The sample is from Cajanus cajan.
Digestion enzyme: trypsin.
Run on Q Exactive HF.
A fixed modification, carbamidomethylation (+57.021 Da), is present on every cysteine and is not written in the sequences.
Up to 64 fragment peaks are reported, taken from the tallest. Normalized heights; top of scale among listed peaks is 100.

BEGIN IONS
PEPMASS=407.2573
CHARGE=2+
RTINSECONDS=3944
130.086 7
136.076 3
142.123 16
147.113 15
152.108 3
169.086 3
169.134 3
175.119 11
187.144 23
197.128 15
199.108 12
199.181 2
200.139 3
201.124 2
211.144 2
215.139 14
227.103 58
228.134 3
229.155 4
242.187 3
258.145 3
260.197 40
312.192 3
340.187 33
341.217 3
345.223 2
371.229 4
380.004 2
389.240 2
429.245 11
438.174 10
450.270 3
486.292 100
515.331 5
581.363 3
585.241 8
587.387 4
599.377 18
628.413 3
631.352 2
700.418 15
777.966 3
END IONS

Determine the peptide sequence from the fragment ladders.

Precursor at m/z 407.2573 and 2+, hence neutral mass 812.500 Da.

The y series is read from the C-terminus and starts from water plus a proton (19.018):
y1 147.113: +128.095 = K
y2 260.197: +113.084 = L/I
y3 389.240: +129.043 = E
y4 486.292: +97.052 = P
y5 599.377: +113.085 = L/I
y6 700.418: +101.041 = T
Remainder from the last y ion to MH+: 113.09 = L/I

Answer: the peptide is ITIPEIK, with calculated mass 812.501 Da. These steps cannot tell L from I.

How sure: 85%
Competing matches: LTLPLEK, 10%
Assignments, assuming the first:
mz,ion
486.29,y4
227.10,internal PE
260.20,y2
340.19,internal IPE
187.14,a2
599.38,y5
700.42,y6
147.11,y1
197.13,b2-18
215.14,b2
199.11,internal PE-28
130.09,y1-17
371.23,y3-18
242.19,y2-18
581.36,y5-18
312.19,internal TIP
389.24,y3
211.14,internal IP